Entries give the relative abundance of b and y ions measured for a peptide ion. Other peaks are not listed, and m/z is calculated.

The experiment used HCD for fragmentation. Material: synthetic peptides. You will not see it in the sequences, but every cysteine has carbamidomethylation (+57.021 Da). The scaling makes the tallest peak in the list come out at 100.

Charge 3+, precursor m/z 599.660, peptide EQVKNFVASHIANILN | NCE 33
• (133.061 80) "y1"
• (246.145 11) "y2"
• (258.108 15) "b2"
• (357.177 5) "b3"
• (485.272 1) "b4"
• (570.793 27) "b10^2+"
• (627.336 21) "b11^2+"
• (662.854 25) "b12^2+"
• (719.875 100) "b13^2+"
• (746.383 3) "b6"
• (776.418 42) "b14^2+"
• (832.960 2) "b15^2+"
• (845.452 2) "b7"
• (916.489 2) "b8"
• (1003.521 3) "b9"
• (1140.580 2) "b10"
• (1253.664 1) "b11"

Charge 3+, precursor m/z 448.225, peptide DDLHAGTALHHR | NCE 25
• (175.119 29) "y1"
• (225.122 50) "y3^2+"
• (231.061 21) "b2"
• (281.664 7) "y4^2+"
• (312.178 43) "y2"
• (396.217 36) "y7^2+"
• (431.736 100) "y8^2+"
• (449.237 71) "y3"
• (481.204 21) "b4"
• (500.265 100) "y9^2+"
• (516.249 7) "b10^2+"
• (552.241 14) "b5"
• (556.807 21) "y10^2+"
• (562.321 14) "y4"
• (710.310 7) "b7"
• (781.348 29) "b8"
• (791.427 14) "y7"
• (862.464 7) "y8"
• (894.432 21) "b9"

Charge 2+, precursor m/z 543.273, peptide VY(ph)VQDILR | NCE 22
• (175.119 14) "y1"
• (288.203 16) "y2"
• (343.105 87) "b2"
• (401.287 17) "y3"
• (442.174 29) "b3"
• (493.739 2) "y7^2+"
• (516.314 31) "y4"
• (570.232 17) "b4"
• (644.373 44) "y5"
• (685.259 15) "b5"
• (743.441 100) "y6"
• (798.343 8) "b6"
• (911.427 7) "b7"
• (986.471 39) "y7"

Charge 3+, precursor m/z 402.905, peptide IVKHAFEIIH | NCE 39
• (156.077 100) "y1"
• (213.160 1) "b2"
• (269.161 16) "y2"
• (382.245 3) "y3"
• (433.730 6) "y7^2+"
• (511.287 3) "y4"
• (658.356 2) "y5"
• (729.393 3) "y6"
• (866.452 1) "y7"

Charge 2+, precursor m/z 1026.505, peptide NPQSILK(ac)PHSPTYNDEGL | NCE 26
• (340.162 26) "b3"
• (427.194 13) "b4"
• (540.278 5) "b5"
• (547.236 5) "y5"
• (653.362 25) "b6"
• (823.467 33) "b7"
• (867.926 5) "b15^2+"
• (908.400 18) "y8"
• (920.957 5) "y16^2+"
• (932.447 12) "b16^2+"
• (960.958 6) "b17^2+"
• (969.484 31) "y17^2+"
• (995.432 4) "y9"
• (1132.491 7) "y10"
• (1229.543 100) "y11"
• (1399.649 30) "y12"
• (1512.733 33) "y13"
• (1625.817 14) "y14"
• (1712.849 21) "y15"

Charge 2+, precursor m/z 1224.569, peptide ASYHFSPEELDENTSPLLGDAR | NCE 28
• (175.119 10) "y1"
• (246.156 80) "y2"
• (418.204 30) "y4"
• (459.199 80) "b4"
• (531.289 10) "y5"
• (606.267 100) "b5"
• (693.299 100) "b6"
• (741.425 60) "y7"
• (828.457 10) "y8"
• (929.505 10) "y9"
• (1043.548 10) "y10"
• (1048.437 20) "b9"
• (1064.003 70) "y19^2+"
• (1145.535 20) "y20^2+"
• (1161.521 10) "b10"
• (1172.591 50) "y11"
• (1276.548 20) "b11"
• (1287.618 20) "y12"
• (1400.702 20) "y13"
• (1529.744 10) "y14"
• (1755.840 100) "y16"
• (1842.872 70) "y17"
• (1989.940 30) "y18"

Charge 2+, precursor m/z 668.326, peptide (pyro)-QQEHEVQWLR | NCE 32
• (175.119 48) "y1"
• (240.098 22) "b2"
• (288.203 22) "y2"
• (369.140 4) "b3"
• (474.282 42) "y3"
• (484.259 79) "y7^2+"
• (506.199 62) "b4"
• (548.780 14) "y8^2+"
• (602.341 68) "y4"
• (635.242 72) "b5"
• (701.409 89) "y5"
• (734.310 32) "b6"
• (830.452 100) "y6"
• (862.369 30) "b7"
• (967.511 23) "y7"
• (1048.448 11) "b8"
• (1096.553 6) "y8"
• (1161.532 5) "b9"

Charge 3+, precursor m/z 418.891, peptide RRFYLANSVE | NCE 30
• (148.060 54) "y1"
• (157.108 1) "b2^2+"
• (247.129 2) "y2"
• (312.174 2) "b4^2+"
• (368.716 7) "b5^2+"
• (404.235 22) "b6^2+"
• (461.256 81) "b7^2+"
• (504.772 100) "b8^2+"
• (554.307 5) "b9^2+"
• (807.462 1) "b6"
• (921.505 3) "b7"
• (1008.537 2) "b8"

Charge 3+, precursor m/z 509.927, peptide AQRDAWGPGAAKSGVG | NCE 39
• (175.108 9) "y2"
• (200.103 17) "b2"
• (236.119 3) "b4^2+"
• (319.161 7) "y4"
• (356.204 16) "b3"
• (364.677 4) "b6^2+"
• (372.206 72) "y9^2+"
• (393.188 29) "b7^2+"
• (400.717 2) "y10^2+"
• (441.714 5) "b8^2+"
• (447.256 39) "y5"
• (470.225 4) "b9^2+"
• (471.231 63) "b4"
• (518.293 41) "y6"
• (542.268 61) "b5"
• (589.330 24) "y7"
• (646.352 76) "y8"
• (677.337 3) "b14^2+"
• (728.347 40) "b6"
• (743.405 20) "y9"
• (785.369 100) "b7"
• (800.426 8) "y10"
• (882.422 2) "b8"
• (939.443 4) "b9"
• (1010.480 2) "b10"
• (1081.517 2) "b11"

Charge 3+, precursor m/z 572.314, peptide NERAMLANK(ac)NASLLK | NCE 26
• (147.113 42) "y1"
• (260.197 21) "y2"
• (301.639 11) "b5^2+"
• (358.181 16) "b6^2+"
• (373.281 10) "y3"
• (393.700 4) "b7^2+"
• (400.194 4) "b3"
• (408.253 19) "y7^2+"
• (450.721 4) "b8^2+"
• (460.313 27) "y4"
• (465.274 37) "y8^2+"
• (471.231 10) "b4"
• (500.793 16) "y9^2+"
• (531.350 40) "y5"
• (535.774 59) "b9^2+"
• (557.335 4) "y10^2+"
• (592.796 5) "b10^2+"
• (602.271 87) "b5"
• (628.314 18) "b11^2+"
• (645.393 98) "y6"
• (715.356 100) "b6"
• (736.424 8) "y13^2+"
• (784.914 17) "b14^2+"
• (786.393 76) "b7"
• (815.499 45) "y7"
• (900.436 24) "b8"
• (929.541 64) "y8"
• (1000.579 26) "y9"

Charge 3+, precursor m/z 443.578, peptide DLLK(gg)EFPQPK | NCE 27
• (147.113 3) "y1"
• (229.118 43) "b2"
• (235.142 15) "y4^2+"
• (244.166 58) "y2"
• (292.674 2) "b4^2+"
• (308.676 2) "y5^2+"
• (342.202 8) "b3"
• (372.224 2) "y3"
• (469.277 100) "y4"
• (494.267 19) "y7^2+"
• (550.809 39) "y8^2+"
• (584.340 2) "b4"
• (616.345 25) "y5"
• (713.383 10) "b5"
• (745.388 33) "y6"
• (860.451 2) "b6"
• (987.526 2) "y7"

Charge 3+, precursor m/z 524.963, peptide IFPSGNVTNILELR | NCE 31
• (175.119 22) "y1"
• (261.160 31) "b2"
• (265.668 3) "y4^2+"
• (288.203 36) "y2"
• (322.211 3) "y5^2+"
• (417.246 45) "y3"
• (502.266 5) "b5"
• (530.330 100) "y4"
• (616.309 22) "b6"
• (643.414 30) "y5"
• (656.865 9) "y12^2+"
• (715.377 10) "b7"
• (757.457 67) "y6"
• (858.504 32) "y7"
• (930.468 10) "b9"
• (957.573 5) "y8"
• (1215.669 4) "y11"

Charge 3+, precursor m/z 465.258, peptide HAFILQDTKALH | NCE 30
• (156.077 69) "y1"
• (209.103 57) "b2"
• (234.650 4) "y4^2+"
• (269.161 12) "y2"
• (285.174 42) "y5^2+"
• (291.674 6) "b5^2+"
• (340.198 28) "y3"
• (342.687 5) "y6^2+"
• (356.172 46) "b3"
• (406.717 6) "y7^2+"
• (413.216 2) "b7^2+"
• (463.259 11) "y8^2+"
• (468.293 18) "y4"
• (469.256 100) "b4"
• (519.801 7) "y9^2+"
• (563.306 9) "b10^2+"
• (569.341 20) "y5"
• (582.340 33) "b5"
• (593.335 10) "y10^2+"
• (619.848 3) "b11^2+"
• (628.854 9) "y11^2+"
• (684.367 39) "y6"
• (710.398 5) "b6"
• (812.426 16) "y7"
• (825.425 12) "b7"
• (925.510 13) "y8"
• (1038.594 2) "y9"